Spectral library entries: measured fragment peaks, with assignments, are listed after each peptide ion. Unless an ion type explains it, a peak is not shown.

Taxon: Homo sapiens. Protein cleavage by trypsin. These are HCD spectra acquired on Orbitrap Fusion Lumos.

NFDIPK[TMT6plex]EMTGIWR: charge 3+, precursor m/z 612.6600
- 120.081 = 12 = immonium F
- 159.091 = 2 = immonium W
- 175.119 = 6 = y1
- 230.170 = 5 = tag ion
- 234.124 = 19 = a2
- 245.092 = 9 = b2-NH3
- 262.119 = 19 = b2
- 344.171 = 4 = y2-NH3
- 359.135 = 3 = b3-H2O
- 360.119 = 5 = b3-NH3
- 361.199 = 2 = y2
- 377.146 = 17 = b3
- 455.317 = 3 = PK[TMT6plex] internal
- 531.304 = 4 = y4
- 584.360 = 5 = PK[TMT6plex]E internal
- 625.350 = 6 = y8++
- 632.351 = 7 = y5
- 664.869 = 4 = y9-H2O++
- 673.876 = 100 = y9++
- 715.404 = 2 = PK[TMT6plex]EM internal
- 730.418 = 20 = y10++
- 763.392 = 5 = y6
- 787.931 = 21 = y11++
- 861.468 = 2 = y12++
- 873.468 = 2 = PK[TMT6plex]EMTG internal
- 892.432 = 4 = y7
ID confidence: very high

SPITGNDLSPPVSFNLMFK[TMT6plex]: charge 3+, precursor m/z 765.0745
- 120.080 = 40 = immonium F
- 157.097 = 10 = a2
- 167.082 = 6 = b2-H2O
- 183.149 = 12 = PI-CO internal
- 185.092 = 10 = b2
- 211.143 = 7 = PI internal
- 230.170 = 63 = tag ion
- 262.119 = 6 = FN internal
- 280.165 = 6 = b3-H2O
- 294.181 = 21 = PPV internal
- 298.176 = 8 = b3
- 376.276 = 77 = y1
- 381.213 = 15 = b4-H2O
- 388.144 = 6 = TGND internal
- 399.226 = 7 = b4
- 523.344 = 100 = y2
- 642.325 = 15 = PPVSFN internal
- 654.386 = 72 = y3
- 685.316 = 16 = b7
- 696.387 = 6 = y10-NH3++
- 696.889 = 8 = y10-NH3++ isotope
- 704.893 = 6 = y10++
- 767.469 = 25 = y4
- 780.382 = 6 = b8-H2O
- 781.380 = 7 = b8-NH3
- 798.402 = 6 = b8
- 867.423 = 22 = b9-H2O
- 881.508 = 14 = y5
- 885.435 = 22 = b9
- 1028.572 = 6 = y6
- 1098.586 = 7 = y7-NH3
ID confidence: very high

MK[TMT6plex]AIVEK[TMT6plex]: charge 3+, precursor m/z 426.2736
- 230.170 = 67 = tag ion
- 244.157 = 3 = y2-H2O++
- 245.157 = 2 = b2++
- 280.675 = 9 = b3++
- 359.250 = 2 = y1-NH3
- 376.276 = 74 = y1
- 429.303 = 9 = K[TMT6plex]A internal
- 461.309 = 3 = a2
- 487.309 = 15 = y2-H2O
- 489.306 = 97 = b2
- 505.319 = 89 = y2
- 532.348 = 25 = a3
- 542.385 = 2 = K[TMT6plex]AI internal
- 560.343 = 100 = b3
- 604.387 = 88 = y3
- 645.432 = 8 = a4
- 673.424 = 15 = b4
- 717.468 = 4 = y4
- 788.505 = 2 = y5
ID confidence: very high